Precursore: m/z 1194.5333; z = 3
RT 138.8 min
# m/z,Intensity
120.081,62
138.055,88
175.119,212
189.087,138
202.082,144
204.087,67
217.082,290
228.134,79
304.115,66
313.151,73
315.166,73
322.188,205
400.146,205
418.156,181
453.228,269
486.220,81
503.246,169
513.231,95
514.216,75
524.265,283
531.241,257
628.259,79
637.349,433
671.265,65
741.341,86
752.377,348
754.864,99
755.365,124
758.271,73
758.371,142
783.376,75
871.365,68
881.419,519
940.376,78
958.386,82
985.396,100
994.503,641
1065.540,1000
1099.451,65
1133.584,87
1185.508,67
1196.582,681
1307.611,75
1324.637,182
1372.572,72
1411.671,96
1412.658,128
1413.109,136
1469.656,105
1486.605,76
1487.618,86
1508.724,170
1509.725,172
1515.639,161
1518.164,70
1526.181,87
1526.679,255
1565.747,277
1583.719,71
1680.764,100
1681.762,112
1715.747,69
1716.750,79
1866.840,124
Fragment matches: y1 = 175.119 | y2 = 322.188 | y3 = 453.228 | y4 = 524.265 | y5 = 637.349 | y6 = 752.377 | y7 = 881.419 | y8 = 994.503 | y9 = 1065.540 | y10 = 1196.582 | y11 = 1324.637 | y12 = 1411.671 | y13 = 1508.724 | y13 2+ = 754.864 | y14 = 1565.747 | y14 2+ = 783.376 | y15 = 1680.764 | y17 = 1866.840 | y28 2+ = 1526.181 | b2 = 217.082 | b3 = 304.115 | b4 = 418.156 | b5 = 531.241 | b7 = 758.371 | b14 = 1515.639 | b16 = 1715.747 | y11-NH3 = 1307.611 | b4-H2O = 400.146 | b5-H2O = 513.231 | b5-NH3 = 514.216 | b6-NH3 = 628.259 | b7-NH3 = 741.341 | b9-NH3 = 958.386 | b12-H2O 2+ = 671.265 | a2 = 189.087 | a5 = 503.246 | internal SN = 202.082 | internal NI = 228.134 | internal PSQ = 313.151 | internal SNI = 315.166 | immonium F = 120.081 | y13 2+ iso1 = 755.365 | y13 iso1 = 1509.725 | y28 2+ iso1 = 1526.679 | y15 iso1 = 1681.762 | b16 iso1 = 1716.750
Sequences that fit: {"SESNINLC(+57.02)GSHC(+57.02)GVSIGEDGPSQMALEDLAMFR": 0.99}
Modifications: carbamidomethylation on C8 and carbamidomethylation on C12
Monoisotopic mass: 3580.5691 Da
Intensity explained: 86%
Protein: Transketolase (TKT, P29401)
Neutral mass: 3580.578 Da

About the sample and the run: The sample originates from Homo sapiens. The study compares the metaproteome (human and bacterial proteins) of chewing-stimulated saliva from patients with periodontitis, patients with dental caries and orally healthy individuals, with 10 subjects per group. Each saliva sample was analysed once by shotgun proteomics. Experimental condition: material: stimulated saliva; extract: LysC and trypsin digest; method: nano-LC C18 reversed phase, Q Exactive HF, top12 DDA HCD. The fragmentation method was HCD.